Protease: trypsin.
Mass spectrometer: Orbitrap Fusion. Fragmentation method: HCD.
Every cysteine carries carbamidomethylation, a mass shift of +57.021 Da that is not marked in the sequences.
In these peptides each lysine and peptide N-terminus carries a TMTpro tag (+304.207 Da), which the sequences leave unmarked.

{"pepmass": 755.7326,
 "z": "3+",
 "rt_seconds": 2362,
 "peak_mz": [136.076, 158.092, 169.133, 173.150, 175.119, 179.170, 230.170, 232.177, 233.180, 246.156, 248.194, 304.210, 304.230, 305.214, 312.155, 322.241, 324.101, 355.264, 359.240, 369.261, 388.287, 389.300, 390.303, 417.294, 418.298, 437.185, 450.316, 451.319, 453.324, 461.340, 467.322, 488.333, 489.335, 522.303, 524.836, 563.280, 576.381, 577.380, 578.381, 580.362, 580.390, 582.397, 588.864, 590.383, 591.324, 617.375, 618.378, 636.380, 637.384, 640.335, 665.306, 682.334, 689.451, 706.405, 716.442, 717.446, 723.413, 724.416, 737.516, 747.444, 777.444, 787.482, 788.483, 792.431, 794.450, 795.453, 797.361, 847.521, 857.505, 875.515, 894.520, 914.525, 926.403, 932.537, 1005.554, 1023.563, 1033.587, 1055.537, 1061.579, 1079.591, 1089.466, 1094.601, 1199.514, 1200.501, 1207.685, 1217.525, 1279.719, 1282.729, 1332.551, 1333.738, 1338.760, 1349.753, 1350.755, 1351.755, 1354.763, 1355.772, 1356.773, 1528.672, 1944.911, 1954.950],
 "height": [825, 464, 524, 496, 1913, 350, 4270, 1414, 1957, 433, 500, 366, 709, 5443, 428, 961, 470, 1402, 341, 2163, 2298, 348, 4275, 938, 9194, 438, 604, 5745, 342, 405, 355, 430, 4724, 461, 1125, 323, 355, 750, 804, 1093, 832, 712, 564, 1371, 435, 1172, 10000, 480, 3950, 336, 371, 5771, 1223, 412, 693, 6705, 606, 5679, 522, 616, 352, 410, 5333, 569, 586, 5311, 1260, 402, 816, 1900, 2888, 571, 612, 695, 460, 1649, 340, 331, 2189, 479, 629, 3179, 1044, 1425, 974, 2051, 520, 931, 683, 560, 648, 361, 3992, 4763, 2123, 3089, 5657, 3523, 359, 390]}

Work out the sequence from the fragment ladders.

Charge 3+ and m/z 755.7326 put the neutral mass of the precursor at 2264.176 Da.

From the C-terminus, the y series, with water plus one proton (19.018) as its origin:
y1 175.119: +156.101 = R
y2 246.156: +71.037 = A
y3 359.240: +113.084 = L/I
y4 522.303: +163.063 = Y
y5 682.334: +160.031 = C(+57.02)
y6 797.361: +115.027 = D
y7 926.403: +129.042 = E
y8 1089.466: +163.063 = Y
y9 1217.525: +128.059 = Q
y10 1332.551: +115.026 = D
y12 1528.672: +196.121 = possibly P + V (order not shown)
Between the last y ion and the whole peptide (MH+): 736.51 = K(+304.21) with the terminal +304.21

Putting the steps together: K[gap 196.121]DQYEDCYLAR. This is not a full sequence. L stands for leucine or isoleucine, which have the same mass.

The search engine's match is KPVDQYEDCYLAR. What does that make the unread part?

PV accounts for the 196.121 gap (calc. 196.121).
Peptide mass: 2264.176 Da (calculated).

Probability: 99%
Matched peaks:
136.08 imm Y
158.09 y1-NH3
175.12 y1
246.16 y2
305.21 tag ion
359.24 y3
369.26 b1^2+
467.32 b3^2+
522.30 y4
524.84 b4^2+
588.86 b5^2+
665.31 y5-NH3
682.33 y5
737.52 b1
792.43 b8^2+
797.36 y6
926.40 y7
1089.47 y8
1199.51 y9-H2O
1200.50 y9-NH3
1217.53 y9
1332.55 y10
1528.67 y12